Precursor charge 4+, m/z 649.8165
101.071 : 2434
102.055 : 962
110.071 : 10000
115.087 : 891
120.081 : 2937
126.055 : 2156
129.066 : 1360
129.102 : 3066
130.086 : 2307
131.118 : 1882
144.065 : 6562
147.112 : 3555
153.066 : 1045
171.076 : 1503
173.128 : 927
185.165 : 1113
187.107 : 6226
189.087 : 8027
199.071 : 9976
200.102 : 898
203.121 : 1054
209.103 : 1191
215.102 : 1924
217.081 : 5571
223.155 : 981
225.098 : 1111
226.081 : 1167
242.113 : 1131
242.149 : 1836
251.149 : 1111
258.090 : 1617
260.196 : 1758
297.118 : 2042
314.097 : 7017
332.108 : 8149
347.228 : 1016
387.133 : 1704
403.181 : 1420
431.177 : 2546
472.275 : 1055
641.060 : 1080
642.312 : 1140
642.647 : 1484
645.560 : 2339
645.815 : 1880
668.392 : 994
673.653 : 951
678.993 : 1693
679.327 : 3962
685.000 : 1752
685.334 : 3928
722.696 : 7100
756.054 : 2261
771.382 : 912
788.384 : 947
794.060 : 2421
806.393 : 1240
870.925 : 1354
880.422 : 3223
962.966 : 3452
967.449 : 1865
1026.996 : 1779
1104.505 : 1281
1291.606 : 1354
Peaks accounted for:
- y1+ +K, 147.112
- y2+ +L, 260.196
- y3+ +S, 347.228
- y7+, 880.422
- y8+ +S, 967.449
- y9+ +H, 1104.505
- y11++ +SV, 645.815
- y14++ +AHI, 806.393
- y17++ +NAQ, 962.966
- y17+++, 642.312
- y18++ +Q, 1026.996
- y18+++, 685.000
- y19+++ +I, 722.696
- y21+++ +DV, 794.060
- b2+ +DT, 217.081
- b3+ +D, 332.108
- b4+ +V, 431.177
- y1-H2O+, 129.102
- y1-NH3+, 130.086
- b2-H2O+, 199.071
- b3-H2O+, 314.097
- a2+, 189.087
- a4+, 403.181
- precursor-NH3++++, 645.560
- int. SV, 187.107
- int. AQ, 200.102
- int. AH, 209.103
- int. DV, 215.102
- int. HI-CO, 223.155
- int. HS, 225.098
- int. IQ, 242.149
- int. HI, 251.149
- int. PC[Carbamidomethyl], 258.090
- int. PC[Carbamidomethyl]E, 387.133
- immonium Q, 101.071
- immonium E, 102.055
- immonium H, 110.071
- immonium F, 120.081
- y17+++ iso1, 642.647
- y18+++ iso1, 685.334
Assignment: DTDVIQNAQAHISVHSPC[Carbamidomethyl]EFSLK, probability 99%
Modifications: carbamidomethylation on C18 | Chemical formula: C111H174N32O38S | Mass error: -0.7 ppm | Cleavages seen: 13 of 22 | Protein: Vitellogenin domain-containing protein (Bm14109, A0A4E9FEZ1) | Residues: 70-92 | Taxon: Brugia malayi | Precursor neutral mass: 2595.237 Da | Order not shown by the fragments: D1-T2, N7-Q9, A10-I12, S13-V14, P17-F20

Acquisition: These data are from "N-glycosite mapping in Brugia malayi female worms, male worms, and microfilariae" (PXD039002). The analysed material came from Brugia malayi. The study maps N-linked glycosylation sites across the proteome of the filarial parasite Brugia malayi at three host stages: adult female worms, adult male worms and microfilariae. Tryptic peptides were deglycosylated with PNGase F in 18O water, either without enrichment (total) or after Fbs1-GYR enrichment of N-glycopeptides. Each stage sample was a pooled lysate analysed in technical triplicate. Sample details: material: whole worms; time: adult male; treatment: PNGase F deglycosylation in 18O water; extract: total tryptic peptides (no enrichment). Enzymatic digestion was performed using trypsin. Which instrument? Q Exactive.